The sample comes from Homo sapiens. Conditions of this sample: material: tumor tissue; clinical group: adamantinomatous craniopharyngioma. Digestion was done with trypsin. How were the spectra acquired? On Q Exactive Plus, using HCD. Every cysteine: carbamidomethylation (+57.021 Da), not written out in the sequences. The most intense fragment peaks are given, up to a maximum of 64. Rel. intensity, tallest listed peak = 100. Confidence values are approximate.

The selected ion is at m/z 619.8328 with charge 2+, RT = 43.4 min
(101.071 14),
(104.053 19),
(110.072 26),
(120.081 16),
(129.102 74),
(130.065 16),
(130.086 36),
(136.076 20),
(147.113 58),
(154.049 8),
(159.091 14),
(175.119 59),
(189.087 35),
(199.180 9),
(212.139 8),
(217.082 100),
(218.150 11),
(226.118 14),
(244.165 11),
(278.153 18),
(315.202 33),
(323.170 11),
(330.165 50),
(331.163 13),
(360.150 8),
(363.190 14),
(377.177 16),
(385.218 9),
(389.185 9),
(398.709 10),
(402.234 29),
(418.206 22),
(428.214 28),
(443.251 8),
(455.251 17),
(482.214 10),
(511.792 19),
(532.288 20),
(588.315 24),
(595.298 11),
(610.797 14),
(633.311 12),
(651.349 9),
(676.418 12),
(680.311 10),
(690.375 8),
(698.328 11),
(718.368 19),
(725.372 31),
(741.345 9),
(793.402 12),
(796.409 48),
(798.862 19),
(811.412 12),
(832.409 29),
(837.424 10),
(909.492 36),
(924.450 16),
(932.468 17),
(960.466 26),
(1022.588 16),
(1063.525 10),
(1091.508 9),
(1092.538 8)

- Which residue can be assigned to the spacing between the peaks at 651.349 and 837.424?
  A residue mass of 186.079, that of tryptophan (W), matches the observed gap of 186.075.

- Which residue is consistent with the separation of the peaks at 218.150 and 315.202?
  A gap of 97.052 fits proline (P), residue mass 97.053.

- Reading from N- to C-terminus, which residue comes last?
  Lysine, written K.

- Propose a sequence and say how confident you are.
    SEILAHWSPAK (99%)

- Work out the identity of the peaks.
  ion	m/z
imm H	110.072
y1-18	129.102
y1-17	130.086
y1	147.113
imm W	159.091
a2	189.087
b2	217.082
y2	218.150
y3	315.202
b3	330.165
y6(2+)	363.190
y7(2+)	398.709
y4	402.234
b4	443.251
y8(2+)	455.251
internal-AHWS	482.214
y9(2+)	511.792
y5	588.315
b6	651.349
y6	725.372
y7	796.409
b7	837.424
y8	909.492
b8	924.450
b10	1092.538

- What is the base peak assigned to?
  The ion at m/z 217.082 is b2, corresponding to the first 2 residues (SE), charge 1+.

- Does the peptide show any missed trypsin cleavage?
  None.

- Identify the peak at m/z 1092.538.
  m/z 1092.538 is b10: the first 10 residues (SEILAHWSPA), charge 1+.

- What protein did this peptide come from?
  Apolipoprotein B-100 (APOB, P04114), residues 1135 to 1145.